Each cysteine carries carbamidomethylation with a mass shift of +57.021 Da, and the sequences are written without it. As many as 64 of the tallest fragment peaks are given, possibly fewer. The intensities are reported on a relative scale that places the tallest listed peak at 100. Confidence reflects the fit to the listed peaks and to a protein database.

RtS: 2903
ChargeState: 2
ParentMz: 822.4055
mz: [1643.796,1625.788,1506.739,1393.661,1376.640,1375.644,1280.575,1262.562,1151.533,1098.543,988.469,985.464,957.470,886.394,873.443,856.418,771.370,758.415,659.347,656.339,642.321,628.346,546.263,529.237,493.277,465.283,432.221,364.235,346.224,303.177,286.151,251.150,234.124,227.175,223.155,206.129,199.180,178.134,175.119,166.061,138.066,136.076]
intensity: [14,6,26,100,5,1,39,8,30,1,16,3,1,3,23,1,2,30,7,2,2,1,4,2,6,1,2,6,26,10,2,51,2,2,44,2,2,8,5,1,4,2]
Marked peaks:
- 175.119: y1 +R
- 303.177: y2 +Q
- 432.221: y3 +E
- 546.263: y4 +N
- 659.347: y5 +L
- 758.415: y6 +V
- 873.443: y7 +D
- 988.469: y8 +D
- 1151.533: y9 +Y
- 1280.575: y10 +E
- 1393.661: y11 +L
- 1506.739: y12 +L
- 251.150: b2 +HL
- 364.235: b3 +L
- 493.277: b4 +E
- 656.339: b5 +Y
- 771.370: b6 +D
- 886.394: b7 +D
- 985.464: b8 +V
- 1098.543: b9 +L
- 286.151: y2-NH3
- 529.237: y4-NH3
- 642.321: y5-NH3
- 856.418: y7-NH3
- 1262.562: y10-H2O
- 1375.644: y11-H2O
- 1376.640: y11-NH3
- 346.224: b3-H2O
- 223.155: a2
- 465.283: a4
- 628.346: a5
- 957.470: a8
- 1643.796: precursor
- 199.180: int(LL-CO)
- 227.175: int(LL)
- 136.076: imm(Y)
Rank 1: HLLEYDDVLNEQR (99%)
Elemental formula: C71H110N20O25
Calculated monoisotopic mass: 1642.7951 Da
Mass error: +0.8 ppm
Bonds covered: 12 of 12
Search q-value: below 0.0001

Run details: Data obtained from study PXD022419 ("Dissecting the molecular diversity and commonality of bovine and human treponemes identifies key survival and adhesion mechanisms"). The proteins were cleaved with trypsin. Run on Q Exactive.